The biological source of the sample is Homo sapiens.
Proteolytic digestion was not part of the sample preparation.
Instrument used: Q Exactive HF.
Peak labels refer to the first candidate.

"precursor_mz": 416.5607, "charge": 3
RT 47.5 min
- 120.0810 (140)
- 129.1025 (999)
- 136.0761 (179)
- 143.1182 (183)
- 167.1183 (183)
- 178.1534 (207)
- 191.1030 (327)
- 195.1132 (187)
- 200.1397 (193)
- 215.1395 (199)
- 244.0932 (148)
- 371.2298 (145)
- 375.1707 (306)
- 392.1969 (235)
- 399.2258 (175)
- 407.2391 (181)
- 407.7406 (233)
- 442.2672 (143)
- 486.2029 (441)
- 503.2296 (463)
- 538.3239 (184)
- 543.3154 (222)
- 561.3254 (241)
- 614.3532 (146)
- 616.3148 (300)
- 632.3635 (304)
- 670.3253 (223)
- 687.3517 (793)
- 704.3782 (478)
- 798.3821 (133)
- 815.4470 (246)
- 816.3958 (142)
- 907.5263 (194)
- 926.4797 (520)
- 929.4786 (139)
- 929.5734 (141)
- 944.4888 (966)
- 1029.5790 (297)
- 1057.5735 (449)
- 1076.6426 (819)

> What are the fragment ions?
191.1030 y2, 200.1397 internal AK, 215.1395 internal LT, 244.0932 internal DQ, 371.2298 internal KEL, 375.1707 b3, 399.2258 b7-H2O^2+, 442.2672 internal LAKE, 486.2029 b4-NH3, 503.2296 b4, 543.3154 y5-H2O, 561.3254 y5, 614.3532 y6-H2O, 616.3148 b5, 632.3635 y6, 670.3253 b6-NH3, 687.3517 b6, 815.4470 b7, 926.4797 b8-H2O, 944.4888 b8, 1029.5790 a9, 1057.5735 b9

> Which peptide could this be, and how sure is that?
{"KMDQLAKELTA": 0.99}

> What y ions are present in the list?
y2, y5 and y6.

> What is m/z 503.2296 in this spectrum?
m/z 503.2296 is identified as b4, representing the first 4 residues (KMDQ), charge 1+.

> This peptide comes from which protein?
Chromogranin-A (CHGA, P10645), residues 344 to 354.

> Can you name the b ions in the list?
b3, b4, b5, b6, b7, b8 and b9.